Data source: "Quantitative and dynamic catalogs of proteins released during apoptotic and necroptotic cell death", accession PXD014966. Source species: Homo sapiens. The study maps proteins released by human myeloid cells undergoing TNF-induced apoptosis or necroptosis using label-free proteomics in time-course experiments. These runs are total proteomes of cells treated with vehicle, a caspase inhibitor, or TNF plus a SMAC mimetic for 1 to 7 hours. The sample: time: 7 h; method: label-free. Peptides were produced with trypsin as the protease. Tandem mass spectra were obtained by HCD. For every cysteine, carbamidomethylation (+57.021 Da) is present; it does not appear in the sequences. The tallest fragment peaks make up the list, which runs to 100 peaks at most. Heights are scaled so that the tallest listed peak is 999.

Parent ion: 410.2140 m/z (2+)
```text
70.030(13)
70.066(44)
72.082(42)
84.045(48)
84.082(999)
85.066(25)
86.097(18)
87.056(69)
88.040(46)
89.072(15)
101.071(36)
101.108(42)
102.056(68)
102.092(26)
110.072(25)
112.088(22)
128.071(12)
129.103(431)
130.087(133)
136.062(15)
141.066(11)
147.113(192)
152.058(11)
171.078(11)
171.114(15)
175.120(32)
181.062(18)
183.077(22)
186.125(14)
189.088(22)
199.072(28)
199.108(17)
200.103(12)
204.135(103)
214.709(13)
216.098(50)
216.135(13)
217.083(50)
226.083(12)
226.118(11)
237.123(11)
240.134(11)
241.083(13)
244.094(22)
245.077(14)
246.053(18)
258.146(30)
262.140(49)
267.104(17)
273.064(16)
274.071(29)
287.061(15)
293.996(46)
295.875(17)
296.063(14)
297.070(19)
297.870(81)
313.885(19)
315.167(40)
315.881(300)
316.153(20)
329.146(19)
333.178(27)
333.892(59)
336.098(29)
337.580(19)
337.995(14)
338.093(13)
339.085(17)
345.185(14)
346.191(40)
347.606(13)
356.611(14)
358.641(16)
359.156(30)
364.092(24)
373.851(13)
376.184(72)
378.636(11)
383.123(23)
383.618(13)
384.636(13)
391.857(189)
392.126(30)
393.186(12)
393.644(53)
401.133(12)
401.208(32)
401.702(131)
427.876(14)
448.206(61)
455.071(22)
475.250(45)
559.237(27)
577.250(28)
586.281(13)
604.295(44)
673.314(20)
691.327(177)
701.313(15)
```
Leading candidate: KSEVNDK [99%]
Modifications: none
Calculated mass: 818.4134 Da
Matched intensity: 55%
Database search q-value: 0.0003
Taxon: Homo sapiens
Peak annotations: 84.082 [Imm-K-NH3], 129.103 [y1-H2O], 147.113 [y1], 691.327 [y6], 130.087 [y1-NH3], 401.702 [precursor-NH3++], 376.184 [y3], 87.056 [Imm-N], 102.056 [Imm-E], 262.140 [y2], 84.045 [Imm-E-H2O], 88.040 [Imm-D], 475.250 [y4], 604.295 [y5], 101.108 [a1], 72.082 [Imm-V], 401.208 [precursor-H2O++], 359.156 [y3-NH3], 673.314 [b6], 316.153 [SEV internal], 329.146 [VND internal], 199.108 [b2-NH3], 586.281 [y5-H2O], 216.135 [b2]